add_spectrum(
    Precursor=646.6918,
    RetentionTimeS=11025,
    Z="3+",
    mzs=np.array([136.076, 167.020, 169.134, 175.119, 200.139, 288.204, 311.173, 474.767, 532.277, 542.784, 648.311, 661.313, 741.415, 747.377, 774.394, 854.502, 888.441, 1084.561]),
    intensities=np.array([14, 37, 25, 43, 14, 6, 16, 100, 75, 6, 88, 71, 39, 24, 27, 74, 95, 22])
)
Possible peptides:
#1 GELAKEILPVNIEDELR (0.99)
Monoisotopic mass: 1937.0470 Da
Precursor mass error: +3.4 ppm
Explained intensity: 63%
Bonds covered: 8 of 16
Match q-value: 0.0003
Order not fixed by the main ion series: G1-I7, P9-V10, D14-E15
Peaks accounted for: 175.119 y1, 200.139 internal AK, 288.204 y2, 311.173 internal PVN, 532.277 y4, 542.784 y9 2+, 661.313 y5, 741.415 b7, 774.394 y6, 854.502 b8, 888.441 y7, 1084.561 y9

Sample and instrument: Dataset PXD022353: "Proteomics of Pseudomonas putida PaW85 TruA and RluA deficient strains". Sample organism: Pseudomonas putida KT2440. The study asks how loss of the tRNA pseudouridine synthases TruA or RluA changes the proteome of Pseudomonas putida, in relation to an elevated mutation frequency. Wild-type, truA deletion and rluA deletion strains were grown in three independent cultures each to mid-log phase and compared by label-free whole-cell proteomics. Recorded for this sample: strain: PaW85 (KT2440 isogenic); material: whole cells; genotype: truA deletion; medium: M9 glucose + casamino acids; time: mid-log phase. Digestion: trypsin. The measurements were made on LTQ Orbitrap XL.